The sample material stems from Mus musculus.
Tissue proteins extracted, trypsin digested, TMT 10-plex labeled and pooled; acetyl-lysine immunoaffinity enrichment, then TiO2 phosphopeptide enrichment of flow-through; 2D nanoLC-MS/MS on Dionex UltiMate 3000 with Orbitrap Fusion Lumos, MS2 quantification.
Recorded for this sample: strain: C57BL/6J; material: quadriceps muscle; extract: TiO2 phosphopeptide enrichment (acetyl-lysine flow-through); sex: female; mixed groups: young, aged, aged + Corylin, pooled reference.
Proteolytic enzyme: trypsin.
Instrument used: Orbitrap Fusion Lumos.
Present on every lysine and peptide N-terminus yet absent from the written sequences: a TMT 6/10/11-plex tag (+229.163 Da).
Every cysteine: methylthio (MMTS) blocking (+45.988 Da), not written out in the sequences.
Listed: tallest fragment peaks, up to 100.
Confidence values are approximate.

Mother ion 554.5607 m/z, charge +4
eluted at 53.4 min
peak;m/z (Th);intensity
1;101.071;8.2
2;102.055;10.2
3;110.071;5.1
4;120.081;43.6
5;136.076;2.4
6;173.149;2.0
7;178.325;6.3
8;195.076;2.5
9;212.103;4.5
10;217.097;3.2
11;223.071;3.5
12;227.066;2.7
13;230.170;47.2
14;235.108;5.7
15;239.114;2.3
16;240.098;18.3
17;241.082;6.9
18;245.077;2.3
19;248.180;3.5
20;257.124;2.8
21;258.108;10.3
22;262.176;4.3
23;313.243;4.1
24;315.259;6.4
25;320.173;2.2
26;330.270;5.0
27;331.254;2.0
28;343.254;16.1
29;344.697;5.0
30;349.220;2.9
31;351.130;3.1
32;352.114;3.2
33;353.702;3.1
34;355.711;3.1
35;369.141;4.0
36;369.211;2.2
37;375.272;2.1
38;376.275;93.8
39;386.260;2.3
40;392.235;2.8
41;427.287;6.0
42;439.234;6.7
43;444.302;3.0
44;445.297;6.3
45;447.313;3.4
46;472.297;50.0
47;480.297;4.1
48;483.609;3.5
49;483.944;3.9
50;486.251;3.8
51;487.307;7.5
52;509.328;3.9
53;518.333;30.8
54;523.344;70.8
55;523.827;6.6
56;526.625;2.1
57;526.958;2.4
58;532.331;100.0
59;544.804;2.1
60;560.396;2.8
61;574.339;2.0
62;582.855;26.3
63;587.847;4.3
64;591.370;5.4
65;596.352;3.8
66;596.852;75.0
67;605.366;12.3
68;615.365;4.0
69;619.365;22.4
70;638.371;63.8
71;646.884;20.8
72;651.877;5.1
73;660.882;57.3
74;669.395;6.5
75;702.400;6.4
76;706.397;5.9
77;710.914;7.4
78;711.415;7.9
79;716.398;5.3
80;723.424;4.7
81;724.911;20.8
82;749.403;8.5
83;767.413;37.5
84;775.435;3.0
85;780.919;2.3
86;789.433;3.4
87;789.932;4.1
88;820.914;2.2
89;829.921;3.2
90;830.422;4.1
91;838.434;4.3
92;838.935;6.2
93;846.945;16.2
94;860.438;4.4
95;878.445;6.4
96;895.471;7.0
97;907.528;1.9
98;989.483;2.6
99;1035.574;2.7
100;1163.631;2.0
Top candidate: IEFSKEQQEDFK [very strong, 99%]
Mods: only the fixed ones | Calculated mass: 2214.2141 Da | Mass error: -0.2 ppm | Bonds covered: 11 of 11 | Protein's organism: Mus musculus | Precursor neutral mass: 2214.214 Da | Residues whose order the peaks leave open: none
Peak assignments:
mz,ion
101.071,Imm-Q
102.055,Imm-E
120.081,Imm-F
217.097,internal FS-H2O
227.066,internal ED-H2O
230.170,cleaved tag
235.108,internal FS
240.098,internal EQ-H2O
245.077,internal ED
257.124,internal QQ
258.108,internal EQ
262.176,y2^2
315.259,a1
343.254,b1
376.275,y1
427.287,internal SK-H2O
439.234,y5-H2O^2
444.302,a2
445.297,internal SK
472.297,b2
487.307,internal KE
523.344,y2
532.331,b5^2
574.339,internal SKE
587.847,b6-H2O^2
591.370,a3
596.852,b6^2
615.365,internal KEQ
619.365,b3
638.371,y3
651.877,b7-H2O^2
660.882,b7^2
702.400,internal SKEQ
706.397,b4
716.398,b8-NH3^2
724.911,b8^2
749.403,y4-H2O
767.413,y4
780.919,b9-NH3^2
789.433,b9^2
789.932,y9-H2O^2
838.434,b10-NH3^2
838.935,b10-NH3^2+i
846.945,b10^2
878.445,y5-NH3
895.471,y5